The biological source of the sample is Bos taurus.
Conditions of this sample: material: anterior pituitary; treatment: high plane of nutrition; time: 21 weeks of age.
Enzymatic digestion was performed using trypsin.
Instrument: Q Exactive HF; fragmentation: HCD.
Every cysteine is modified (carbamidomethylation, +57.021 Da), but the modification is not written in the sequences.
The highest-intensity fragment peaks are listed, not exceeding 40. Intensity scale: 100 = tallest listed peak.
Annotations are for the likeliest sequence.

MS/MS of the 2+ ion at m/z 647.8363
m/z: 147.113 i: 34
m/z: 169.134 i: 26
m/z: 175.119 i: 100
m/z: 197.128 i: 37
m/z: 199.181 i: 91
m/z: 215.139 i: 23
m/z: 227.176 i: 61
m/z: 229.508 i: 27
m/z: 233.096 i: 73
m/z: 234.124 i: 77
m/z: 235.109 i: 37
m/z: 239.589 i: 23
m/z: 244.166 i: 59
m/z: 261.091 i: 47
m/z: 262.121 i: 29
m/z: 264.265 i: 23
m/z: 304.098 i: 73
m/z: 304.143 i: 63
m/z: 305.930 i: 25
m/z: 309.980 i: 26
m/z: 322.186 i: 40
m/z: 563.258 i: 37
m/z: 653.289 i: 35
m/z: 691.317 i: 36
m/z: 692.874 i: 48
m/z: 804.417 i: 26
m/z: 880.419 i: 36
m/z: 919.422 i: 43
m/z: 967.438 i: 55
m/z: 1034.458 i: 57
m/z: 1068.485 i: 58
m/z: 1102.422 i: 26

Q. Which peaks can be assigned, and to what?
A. 175.119 is y1 +R | 322.186 is y2 +F | 653.289 is y5 +SED | 880.419 is y8 +GGL | 967.438 is y9 +S | 1068.485 is y10 +T | 227.176 is b2 +LL | 199.181 is a2

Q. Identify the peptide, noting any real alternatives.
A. LLTSGGLSEDFR (confidence 0.99)
Looks chimeric with: NFDDIQDSWR (2+), giving 563.258 is y4 | 691.317 is y5 | 919.422 is y7 | 1034.458 is y8